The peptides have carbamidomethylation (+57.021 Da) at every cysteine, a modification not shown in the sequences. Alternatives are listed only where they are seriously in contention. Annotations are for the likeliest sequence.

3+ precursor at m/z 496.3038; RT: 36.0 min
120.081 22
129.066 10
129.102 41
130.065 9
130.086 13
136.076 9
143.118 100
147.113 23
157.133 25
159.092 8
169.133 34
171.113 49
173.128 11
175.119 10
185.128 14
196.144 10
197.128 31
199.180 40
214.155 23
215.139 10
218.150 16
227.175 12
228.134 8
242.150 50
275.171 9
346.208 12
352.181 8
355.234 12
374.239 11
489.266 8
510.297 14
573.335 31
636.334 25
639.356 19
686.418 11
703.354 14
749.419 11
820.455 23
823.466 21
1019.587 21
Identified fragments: y1 +K = 147.113, y8 = 823.466, y10 +PV = 1019.587, y10^2 = 510.297, b2 +IL = 227.175, b3 +Q = 355.234, y1-18 = 129.102, y1-17 = 130.086, y7-17 = 749.419, a2 = 199.180, imm F = 120.081
Best hit: ILQLPVGSGLSFKK (fairly confident, 90%)
Modifications: none
Elemental formula: C70H119N17O18
Monoisotopic mass: 1485.8919 Da
Share of listed intensity explained: 28%
Order not shown by the fragments: P5-V6, G7-K13

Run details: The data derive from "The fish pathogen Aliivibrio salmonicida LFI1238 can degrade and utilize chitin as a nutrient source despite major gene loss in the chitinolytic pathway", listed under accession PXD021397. The sample was sourced from Aliivibrio salmonicida LFI1238. The study tests whether the fish pathogen Aliivibrio salmonicida LFI1238 can degrade and use chitin despite gene decay in its chitinolytic pathway. Proteomics was done on cultures grown on beta-chitin as the sole carbon source, split into supernatant, cell pellet and substrate-bound fractions, to detect the chitinase and lytic polysaccharide monooxygenases. Conditions of this sample: strain: LFI1238; medium: minimal medium with 1% beta-chitin as sole carbon source; time: mid-exponential phase. The peptides result from digestion with trypsin. Spectra from Q Exactive, fragmentation method HCD.